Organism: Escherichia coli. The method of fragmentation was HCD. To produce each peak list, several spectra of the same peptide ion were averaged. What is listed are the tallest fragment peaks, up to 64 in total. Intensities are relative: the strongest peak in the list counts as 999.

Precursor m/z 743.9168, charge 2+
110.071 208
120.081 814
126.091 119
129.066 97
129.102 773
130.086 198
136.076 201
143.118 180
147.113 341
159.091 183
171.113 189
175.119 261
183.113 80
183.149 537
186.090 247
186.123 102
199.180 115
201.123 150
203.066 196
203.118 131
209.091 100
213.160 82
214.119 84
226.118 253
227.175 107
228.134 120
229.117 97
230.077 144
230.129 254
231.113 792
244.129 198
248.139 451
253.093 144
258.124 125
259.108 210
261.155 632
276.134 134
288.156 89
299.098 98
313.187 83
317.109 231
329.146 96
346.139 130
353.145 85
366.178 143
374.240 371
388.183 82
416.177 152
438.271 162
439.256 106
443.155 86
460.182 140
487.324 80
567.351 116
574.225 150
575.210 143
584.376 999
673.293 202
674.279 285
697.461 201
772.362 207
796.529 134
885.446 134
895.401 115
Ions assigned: 147.113 y_1, 261.155 y_2, 374.240 y_3, 487.324 y_4, 584.376 y_5, 697.461 y_6, 796.529 y_7, 276.134 b_2, 129.102 y_1-H2O, 130.086 y_1-NH3, 244.129 y_2-NH3, 567.351 y_5-NH3, 258.124 b_2-H2O, 259.108 b_2-NH3, 346.139 b_3-NH3, 460.182 b_4-H2O, 574.225 b_5-H2O, 575.210 b_5-NH3, 673.293 b_6-H2O, 674.279 b_6-NH3, 772.362 b_7-H2O, 885.446 b_8-H2O, 248.139 a_2, 186.123 internal-NV-CO, 199.180 internal-LL-CO, 203.066 internal-SD, 213.160 internal-VI, 214.119 internal-NV, 227.175 internal-LL, 228.134 internal-LN, 230.077 internal-DN, 299.098 internal-SDN-H2O, 313.187 internal-NVV, 317.109 internal-SDN, 329.146 internal-DNV, 416.177 internal-SDNV, 438.271 internal-PLLN, 120.081 F immonium
Match: QFSDNVVIPLLNK - 99%
Modified residues: none
Monoisotopic mass: 1485.8191 Da
Bonds covered: 8 of 12